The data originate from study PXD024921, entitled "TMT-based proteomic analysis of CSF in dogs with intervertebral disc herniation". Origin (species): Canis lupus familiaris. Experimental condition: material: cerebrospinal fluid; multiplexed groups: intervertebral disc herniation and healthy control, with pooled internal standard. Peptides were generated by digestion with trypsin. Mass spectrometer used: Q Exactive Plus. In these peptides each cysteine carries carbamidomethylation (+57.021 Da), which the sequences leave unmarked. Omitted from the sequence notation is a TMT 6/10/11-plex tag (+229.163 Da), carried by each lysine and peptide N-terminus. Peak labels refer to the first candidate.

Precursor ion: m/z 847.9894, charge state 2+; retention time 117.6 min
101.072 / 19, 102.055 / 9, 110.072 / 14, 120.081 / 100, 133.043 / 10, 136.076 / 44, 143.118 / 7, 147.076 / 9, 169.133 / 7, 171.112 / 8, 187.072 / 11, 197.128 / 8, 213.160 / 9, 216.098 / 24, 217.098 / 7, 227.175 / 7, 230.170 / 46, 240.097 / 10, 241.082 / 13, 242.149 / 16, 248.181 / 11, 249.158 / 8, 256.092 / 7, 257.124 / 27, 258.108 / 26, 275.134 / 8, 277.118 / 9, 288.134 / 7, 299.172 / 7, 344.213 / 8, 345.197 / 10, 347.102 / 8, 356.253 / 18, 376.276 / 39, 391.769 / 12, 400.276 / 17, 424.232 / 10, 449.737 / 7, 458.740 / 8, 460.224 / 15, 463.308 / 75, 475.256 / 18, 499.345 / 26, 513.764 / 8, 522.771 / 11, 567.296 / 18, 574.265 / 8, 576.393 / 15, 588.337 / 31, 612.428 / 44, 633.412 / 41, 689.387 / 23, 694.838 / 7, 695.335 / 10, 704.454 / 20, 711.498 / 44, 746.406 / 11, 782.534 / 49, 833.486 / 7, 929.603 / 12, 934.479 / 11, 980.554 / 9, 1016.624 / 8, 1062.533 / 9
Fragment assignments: 101.072 [imm. Q], 120.081 [imm. F], 136.076 [imm. Y], 147.076 [y1], 230.170 [cleaved tag], 257.124 [y2-H2O], 258.108 [y2-NH3], 275.134 [y2], 400.276 [b2], 499.345 [b3], 612.428 [b4], 711.498 [b5], 782.534 [b6], 929.603 [b7]
Call: GLVLVAFSQYLQQ (almost certain)
Elemental formula: C77[13C]4H128N17[15N]O21
Precursor mass error: +2.2 ppm
Explained intensity: 41%
Bonds covered: 8 of 12
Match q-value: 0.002
Termini: one end was not made by the enzyme